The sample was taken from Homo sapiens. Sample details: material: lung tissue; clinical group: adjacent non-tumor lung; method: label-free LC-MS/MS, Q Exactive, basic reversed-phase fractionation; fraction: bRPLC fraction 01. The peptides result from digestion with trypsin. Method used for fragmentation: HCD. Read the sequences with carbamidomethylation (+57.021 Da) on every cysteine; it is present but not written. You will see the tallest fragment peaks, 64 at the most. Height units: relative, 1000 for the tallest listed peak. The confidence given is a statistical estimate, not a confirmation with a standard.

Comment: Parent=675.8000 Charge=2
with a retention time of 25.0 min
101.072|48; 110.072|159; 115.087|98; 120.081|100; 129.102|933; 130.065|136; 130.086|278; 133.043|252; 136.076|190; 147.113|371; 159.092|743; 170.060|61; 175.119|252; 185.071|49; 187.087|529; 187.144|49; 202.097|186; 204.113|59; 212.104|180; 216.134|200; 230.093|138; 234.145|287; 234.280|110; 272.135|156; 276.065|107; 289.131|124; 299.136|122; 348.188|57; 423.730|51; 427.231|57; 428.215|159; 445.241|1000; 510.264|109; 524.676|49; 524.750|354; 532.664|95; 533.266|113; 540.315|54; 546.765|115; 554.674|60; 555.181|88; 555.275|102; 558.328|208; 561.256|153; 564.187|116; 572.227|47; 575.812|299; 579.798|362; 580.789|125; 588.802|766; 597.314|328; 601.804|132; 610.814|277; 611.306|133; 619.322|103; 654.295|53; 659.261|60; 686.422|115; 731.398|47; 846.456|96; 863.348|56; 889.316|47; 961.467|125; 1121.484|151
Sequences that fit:
1) [Carbamyl]-WCDCKLPNSK (prob. 99%)
Modified residues: carbamylation on the N-terminus; Formula: C56H87N17O18S2; Share of listed intensity explained: 47%; Order not fixed by the main ion series: none
Matched peaks: 129.102 is y1-H2O, 130.086 is y1-NH3, 133.043 is imm. C(cam), 147.113 is y1, 159.092 is imm. W, 202.097 is a1, 216.134 is y2-H2O, 230.093 is b1, 234.145 is y2, 299.136 is internal-PNS, 348.188 is y3, 423.730 is y7++, 427.231 is y4-H2O, 428.215 is y4-NH3, 445.241 is y4, 540.315 is y5-H2O, 558.328 is y5, 561.256 is y9++, 564.187 is internal-CDCK, 686.422 is y6, 846.456 is y7, 961.467 is y8